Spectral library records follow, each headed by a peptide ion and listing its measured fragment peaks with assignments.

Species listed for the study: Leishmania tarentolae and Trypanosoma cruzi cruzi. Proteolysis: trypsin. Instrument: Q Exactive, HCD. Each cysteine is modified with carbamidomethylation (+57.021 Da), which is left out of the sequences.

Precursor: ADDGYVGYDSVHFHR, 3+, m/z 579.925
m=120.081 i=0.193 [immonium F]
m=126.091 i=0.118
m=129.102 i=0.241
m=136.076 i=1.000 [immonium Y]
m=141.066 i=0.448
m=143.082 i=0.080
m=155.117 i=0.171
m=157.108 i=0.068 [y1-H2O]
m=157.134 i=0.047
m=159.077 i=0.307 [a2]
m=169.134 i=0.082
m=173.128 i=0.133
m=175.119 i=0.473 [y1]
m=178.053 i=0.061
m=183.112 i=0.097
m=183.149 i=0.049
m=184.041 i=0.054
m=187.071 i=0.299 [b2]
m=193.098 i=0.285 [int(GY-CO)]
m=197.129 i=0.163
m=199.072 i=0.059
m=199.180 i=0.193
m=201.122 i=0.045
m=210.025 i=0.057
m=212.040 i=0.053
m=212.103 i=0.089
m=215.140 i=0.199
m=221.092 i=0.166 [int(GY)]
m=225.123 i=0.091
m=226.119 i=0.054
m=226.153 i=0.054
m=230.113 i=0.053
m=235.145 i=0.079 [int(YV-CO)]
m=263.138 i=0.046 [int(YV)]
m=267.109 i=0.047
m=288.082 i=0.130 [int(DDG)]
m=288.201 i=0.048
m=297.191 i=0.147
m=301.142 i=0.071
m=302.099 i=0.074 [b3]
m=312.179 i=0.137 [y2]
m=336.120 i=0.214 [int(DGY)]
m=341.110 i=0.062 [b4-H2O]
m=359.121 i=0.063 [b4]
m=368.165 i=0.047
m=405.141 i=0.094
m=423.147 i=0.079
m=435.187 i=0.092 [int(DGYV)]
m=459.244 i=0.204 [y3]
m=476.176 i=0.066
m=494.189 i=0.072
m=559.263 i=0.058 [y9²⁺]
m=596.303 i=0.298 [y4]
m=627.380 i=0.116
m=628.385 i=0.151
m=695.377 i=0.060 [y5]
m=758.353 i=0.056
m=782.407 i=0.182 [y6]
m=786.452 i=0.104
m=896.440 i=0.044
m=897.434 i=0.239 [y7]
m=915.484 i=0.060
m=968.480 i=0.052
m=1117.521 i=0.247 [y9]
Assignment confidence: 99%

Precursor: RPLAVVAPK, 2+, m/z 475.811
m=68.539 i=0.020
m=68.543 i=0.032
m=70.066 i=0.528 [immonium P]
m=70.714 i=0.013
m=72.082 i=0.260 [immonium V]
m=72.085 i=0.013
m=78.607 i=0.028
m=84.045 i=0.025
m=84.081 i=0.206 [immonium K-NH3]
m=86.097 i=0.034 [immonium L/I]
m=88.040 i=0.023
m=97.675 i=0.030
m=101.072 i=0.014
m=101.108 i=0.074 [immonium K]
m=102.055 i=0.014
m=104.054 i=0.058
m=110.072 i=0.074
m=112.087 i=0.032 [immonium R-NH3]
m=115.087 i=0.014
m=120.081 i=0.016
m=127.086 i=0.018
m=129.103 i=0.261 [y1-H2O]
m=130.087 i=0.056 [y1-NH3]
m=141.103 i=0.017 [int(AP-CO)]
m=142.086 i=0.016
m=147.113 i=0.203 [y1]
m=157.109 i=0.076
m=169.098 i=0.045 [int(AP)]
m=175.120 i=0.039
m=187.108 i=0.230
m=209.129 i=0.023
m=215.103 i=0.037
m=218.150 i=0.026
m=226.155 i=0.258 [y2-H2O]
m=227.140 i=0.030 [y2-NH3]
m=244.166 i=1.000 [y2]
m=269.180 i=0.017 [b5²⁺]
m=297.193 i=0.016 [y3-H2O]
m=303.178 i=0.055
m=315.204 i=0.132 [y3]
m=318.714 i=0.014 [b6²⁺]
m=381.249 i=0.018 [int(PLAV)]
m=397.763 i=0.015 [y8²⁺]
m=414.271 i=0.022 [y4]
m=432.219 i=0.019
m=438.283 i=0.023 [b4]
m=446.289 i=0.018
m=478.299 i=0.013
m=509.362 i=0.015
m=537.352 i=0.142 [b5]
m=541.277 i=0.050
m=606.800 i=0.078
m=608.427 i=0.085 [a6]
m=635.437 i=0.018
m=636.421 i=0.228 [b6]
m=662.438 i=0.021
m=663.455 i=0.016
m=679.462 i=0.260 [a7]
m=684.404 i=0.027
m=689.450 i=0.022 [b7-H2O]
m=690.432 i=0.032 [b7-NH3]
m=707.331 i=0.014
m=707.458 i=0.602 [b7]
m=822.520 i=0.027
Assignment confidence: 99%

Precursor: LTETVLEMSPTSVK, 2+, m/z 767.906
m=110.169 i=0.042
m=130.087 i=0.068 [y1-NH3]
m=142.123 i=0.137
m=147.113 i=0.117 [y1]
m=152.107 i=0.064
m=169.134 i=0.051
m=173.129 i=0.068 [int(TV-CO)]
m=183.113 i=0.041 [int(TV-H2O)]
m=185.092 i=0.042 [int(SP)]
m=185.165 i=0.052 [int(VL-CO)]
m=187.144 i=0.344 [a2]
m=197.129 i=0.325 [b2-H2O]
m=201.124 i=0.086 [int(TV)]
m=203.103 i=0.040 [int(TE-CO)]
m=210.025 i=0.049
m=213.087 i=0.221 [int(TE-H2O)]
m=213.160 i=0.059 [int(VL)]
m=215.139 i=0.397 [b2]
m=231.098 i=0.151 [int(TE)]
m=243.133 i=0.069 [int(LE)]
m=246.181 i=0.038 [y2]
m=268.130 i=0.069
m=294.144 i=0.057
m=296.196 i=0.073 [int(TVL-H2O)]
m=298.176 i=0.037
m=312.155 i=0.135 [int(ETV-H2O)]
m=314.135 i=0.268 [int(TET-H2O)]
m=314.208 i=0.062 [int(TVL)]
m=326.171 i=0.204 [b3-H2O]
m=330.166 i=0.080 [int(ETV)]
m=332.144 i=0.119 [int(TET)]
m=333.214 i=0.103 [y3]
m=344.182 i=0.085 [b3]
m=367.197 i=0.050
m=379.235 i=0.040
m=385.208 i=0.058 [int(PTSV)]
m=397.242 i=0.040
m=400.210 i=0.038
m=409.208 i=0.045
m=413.203 i=0.158
m=425.239 i=0.055
m=427.220 i=0.328 [b4-H2O]
m=431.215 i=0.064 [int(TETV)]
m=443.251 i=0.041 [int(ETVL)]
m=445.229 i=0.194 [b4]
m=481.266 i=0.038
m=498.293 i=0.083
m=508.280 i=0.101
m=513.301 i=0.066 [y5-H2O]
m=516.302 i=0.062 [a5]
m=526.288 i=0.265 [b5-H2O]
m=531.314 i=0.508 [y5]
m=544.299 i=0.070 [b5]
m=618.347 i=0.361 [y6]
m=639.369 i=0.055 [b6-H2O]
m=749.387 i=0.416 [y7]
m=860.414 i=0.092 [y8-H2O]
m=878.429 i=0.538 [y8]
m=973.508 i=0.055 [y9-H2O]
m=991.514 i=1.000 [y9]
m=991.726 i=0.043
m=1090.584 i=0.283 [y10]
m=1191.633 i=0.215 [y11]
m=1320.676 i=0.182 [y12]
Assignment confidence: 99%